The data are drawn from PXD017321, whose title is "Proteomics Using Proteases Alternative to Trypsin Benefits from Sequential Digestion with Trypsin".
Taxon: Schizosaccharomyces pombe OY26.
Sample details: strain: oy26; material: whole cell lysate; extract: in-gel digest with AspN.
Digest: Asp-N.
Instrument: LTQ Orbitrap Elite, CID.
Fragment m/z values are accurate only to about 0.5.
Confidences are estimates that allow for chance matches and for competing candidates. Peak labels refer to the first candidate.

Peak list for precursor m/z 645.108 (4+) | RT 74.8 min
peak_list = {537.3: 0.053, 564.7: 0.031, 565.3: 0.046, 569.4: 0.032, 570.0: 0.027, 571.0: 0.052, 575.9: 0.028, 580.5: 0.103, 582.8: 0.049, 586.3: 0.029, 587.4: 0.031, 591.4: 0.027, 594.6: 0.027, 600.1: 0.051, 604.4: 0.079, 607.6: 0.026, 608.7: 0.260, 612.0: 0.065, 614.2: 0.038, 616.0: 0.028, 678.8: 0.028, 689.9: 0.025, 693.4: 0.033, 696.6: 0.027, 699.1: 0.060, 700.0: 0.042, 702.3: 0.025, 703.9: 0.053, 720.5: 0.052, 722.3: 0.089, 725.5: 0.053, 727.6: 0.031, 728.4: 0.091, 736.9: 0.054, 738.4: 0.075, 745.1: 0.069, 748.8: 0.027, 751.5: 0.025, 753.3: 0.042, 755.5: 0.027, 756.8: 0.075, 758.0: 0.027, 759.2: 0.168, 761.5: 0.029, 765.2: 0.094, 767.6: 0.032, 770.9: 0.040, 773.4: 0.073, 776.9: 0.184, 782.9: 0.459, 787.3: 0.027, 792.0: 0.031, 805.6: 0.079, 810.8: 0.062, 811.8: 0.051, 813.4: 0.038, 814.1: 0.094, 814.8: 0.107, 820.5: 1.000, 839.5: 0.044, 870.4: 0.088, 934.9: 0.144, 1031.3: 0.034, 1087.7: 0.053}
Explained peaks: 580.5 b17+++, 728.4 b21+++, 765.2 y21+++, 776.9 y14++, 782.9 b22+++, 820.5 y15++, 870.4 b17++, 934.9 b18++
Call: DAVPKKLDASKASSLNLEKVSYLT [secure]
Cleavages seen: 7 of 23 | Organism: Schizosaccharomyces pombe | Observed mass: 2576.403 Da